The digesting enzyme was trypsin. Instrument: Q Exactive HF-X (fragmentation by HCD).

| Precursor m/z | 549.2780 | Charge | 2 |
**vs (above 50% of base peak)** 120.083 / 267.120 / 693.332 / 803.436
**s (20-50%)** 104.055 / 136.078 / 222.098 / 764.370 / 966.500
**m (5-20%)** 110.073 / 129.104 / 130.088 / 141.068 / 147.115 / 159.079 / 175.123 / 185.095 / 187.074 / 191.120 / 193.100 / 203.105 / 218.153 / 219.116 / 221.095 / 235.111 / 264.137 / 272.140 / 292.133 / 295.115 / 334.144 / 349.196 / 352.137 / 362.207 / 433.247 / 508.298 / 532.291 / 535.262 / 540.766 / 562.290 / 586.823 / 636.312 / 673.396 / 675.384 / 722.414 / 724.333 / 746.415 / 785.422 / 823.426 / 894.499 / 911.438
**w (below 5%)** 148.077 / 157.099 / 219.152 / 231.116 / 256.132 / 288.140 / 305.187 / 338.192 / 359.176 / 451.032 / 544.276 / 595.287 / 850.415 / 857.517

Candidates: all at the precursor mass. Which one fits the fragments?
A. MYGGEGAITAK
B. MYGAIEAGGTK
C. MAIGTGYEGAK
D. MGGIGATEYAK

Option B: MYGAIEAGGTK.

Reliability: almost certain, 99%
Fragment ions:
104.055: immonium M
129.104: y1-H2O
130.088: y1-NH3
136.078: immonium Y
141.068: internal-GT-H2O
147.115: y1
159.079: internal-GT
193.100: internal-YG-CO
221.095: internal-YG
267.120: a2
292.133: internal-YGA
295.115: b2
305.187: y3
338.192: y7²⁺
352.137: b3
362.207: y4
433.247: y5
540.766: p-NH3²⁺
544.276: y6-H2O
562.290: y6
746.415: y8
785.422: y9-H2O
803.436: y9
966.500: y10
Probably co-isolated: ADFAGTGEMAK (2+, m/z 549.26): b2 187.074, y2 218.153, b3 334.144, y3 349.196, y5 535.262, y6 636.312, y7 693.332, y8 764.370, y9 911.438